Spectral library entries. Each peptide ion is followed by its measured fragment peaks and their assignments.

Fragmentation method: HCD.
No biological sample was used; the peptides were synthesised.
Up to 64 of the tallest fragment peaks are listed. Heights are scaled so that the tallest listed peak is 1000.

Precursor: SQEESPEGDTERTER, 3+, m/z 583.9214
  105.066	16
  129.102	17
  164.034	19
  171.077	14
  175.119	77 y1+
  181.061	96
  188.103	20 a2+
  198.088	21 b2-H2O+
  199.071	65 b2-NH3+
  216.098	296 b2+
  227.103	18 int PE
  241.081	42 int EE-H2O
  258.108	11 int QE
  259.092	20 int EE
  300.119	14
  310.104	20
  327.129	12 b3-H2O+
  328.113	54 b3-NH3+
  345.140	57 b3+
  346.126	10 int EES
  370.124	13
  396.204	152 y6++
  397.185	34
  399.151	25 int PEGD
  405.207	16 y3+
  410.118	11
  426.199	13
  439.147	14
  457.153	15 b4-NH3+
  474.182	11 b4+
  482.228	130 y8++
  546.750	33 y9++
  548.908	69
  556.565	13
  561.310	22 y4+
  562.567	25
  565.257	12
  566.241	15
  572.240	16
  577.760	12
  578.249	24 prec-NH3+++
  586.272	18 y10-H2O++
  586.763	73 y10-NH3++
  595.275	504 y10++
  623.783	12
  629.785	33 y11-H2O++
  630.282	42 y11-NH3++
  638.791	572 y11++
  694.309	136 y12-H2O++
  703.313	445 y12++
  745.825	14
  749.824	32
  758.829	245 y13-H2O++
  767.834	1000 y13++
  774.373	14 y6-NH3+
  791.402	31 y6+
  814.346	37
  823.350	186 y14-NH3++
  946.424	33 y8-NH3+
  1075.460	14 y9-NH3+
  1102.468	10
  1172.505	14
  1360.553	15
Confidence in the match: 99%

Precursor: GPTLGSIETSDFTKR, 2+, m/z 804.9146
  120.081	201 immonium F
  127.086	118 a2+
  129.102	577
  130.086	161
  136.076	131
  147.113	410
  155.081	141 b2+
  175.119	193 y1+
  185.164	225
  201.124	108
  213.160	317
  215.140	129
  238.119	271 b3-H2O+
  256.129	482 b3+
  294.181	478
  323.209	101
  341.218	173 a4+
  351.204	153 b4-H2O+
  369.214	125 b4+
  389.184	109
  405.212	188
  408.223	106 b5-H2O+
  423.226	159
  470.187	166
  495.256	103 b6-H2O+
  551.332	175 y4+
  552.267	237
  585.217	138
  602.249	144
  621.312	118
  634.241	114
  665.345	134
  677.359	121 y12++
  683.345	259
  740.860	110
  753.393	141 y6+
  766.395	440
  767.384	172 y14-H2O++
  787.389	200
  787.875	106
  795.885	854
  796.385	987
  796.868	315
  826.370	139
  854.433	245 y7+
  879.483	164
  880.472	127
  948.418	119
  983.477	627 y8+
  990.520	104
  1007.539	132
  1096.566	216 y9+
  1120.453	310
  1122.571	152
  1183.596	349 y10+
  1234.649	98
  1237.594	205
  1240.616	1000 y11+
  1283.522	173
  1297.578	142
  1298.554	102
  1353.725	109 y12+
  1396.605	129
  1454.742	109 y13+
Confidence in the match: 99%

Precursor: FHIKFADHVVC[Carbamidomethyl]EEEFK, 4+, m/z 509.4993
  120.081	449 immonium F
  129.102	212 y1-H2O+
  133.043	127 immonium C(cam)
  147.113	178 y1+
  215.139	108
  233.165	177
  261.160	295
  263.139	92
  268.108	74
  285.134	419 b2+
  294.181	389 y2+
  360.228	204
  365.863	92 b9+++
  389.554	279
  398.218	163 b3+
  398.885	95 b10+++
  405.213	146 y3-H2O+
  421.174	136 y6++
  423.224	141 y3+
  428.574	416
  442.898	159
  452.229	140 b11+++
  470.708	97 y7++
  472.265	413
  472.732	79 y15++++
  474.758	65
  480.281	141
  484.759	177
  488.256	90
  497.921	128
  498.756	851 b8++
  500.743	73
  503.975	94
  504.996	406 prec-H2O++++
  505.247	453 prec-NH3++++
  534.255	81 y4-H2O+
  534.294	284
  536.316	84
  545.279	396
  548.290	1000 b9++
  552.267	312 y4+
  571.319	90
  584.286	132 y14+++
  597.825	508 b10++
  609.325	149
  629.974	271 y15+++
  632.335	74
  642.357	345
  658.363	344
  659.367	650
  663.298	72 y5-H2O+
  677.840	194 b11++
  681.309	341 y5+
  712.379	71
  742.360	218 b12++
  755.335	131 y12++
  756.399	101
  757.431	262
  806.883	122 b13++
  823.330	69 y6-H2O+
  841.340	648 y6+
  871.405	91 b14++
  940.408	159 y7+
  957.469	72
Confidence in the match: 99%

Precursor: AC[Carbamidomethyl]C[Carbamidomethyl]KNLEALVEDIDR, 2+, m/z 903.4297
  129.101	117
  133.042	69 immonium C(cam)
  175.119	361 y1+
  178.200	68
  215.048	47
  232.074	137 b2+
  271.120	98
  272.104	103
  289.133	444 int C[Carbamidomethyl]K
  290.144	70 y2+
  301.096	244
  392.105	285 b3+
  403.229	274 y3+
  449.162	87 int C[Carbamidomethyl]C[Carbamidomethyl]K
  516.260	44 int C[Carbamidomethyl]KNL
  518.256	210 y4+
  520.197	132 b4+
  616.227	69 b5-H2O+
  617.213	137 b5-NH3+
  634.244	303 b5+
  647.299	336 y5+
  707.878	198 y12++
  719.332	95 a6+
  730.289	74
  746.367	417 y6+
  747.327	373 b6+
  787.893	569 y13++
  845.427	111
  857.933	170
  858.414	121
  858.893	49
  859.453	445 y7+
  862.921	51
  867.909	254 y14++
  870.945	118
  874.897	76
  876.370	262 b7+
  880.960	61
  885.443	53
  885.903	174
  886.415	106
  893.932	119
  894.423	407 prec-H2O++
  894.920	1000 prec-NH3++
  911.057	48
  928.473	57
  930.490	721 y8+
  947.410	93 b8+
  961.894	43
  977.451	54
  1059.530	750 y9+
  1060.516	410
  1159.554	156 b10+
  1172.612	622 y10+
  1269.642	61 y11-NH3+
  1286.656	862 y11+
  1288.595	57 b11+
  1403.637	103 b12+
  1414.738	188 y12+
  1415.763	68
  1574.777	187 y13+
  1631.735	116 b14+
  1713.805	44
  1815.678	48
Confidence in the match: 99%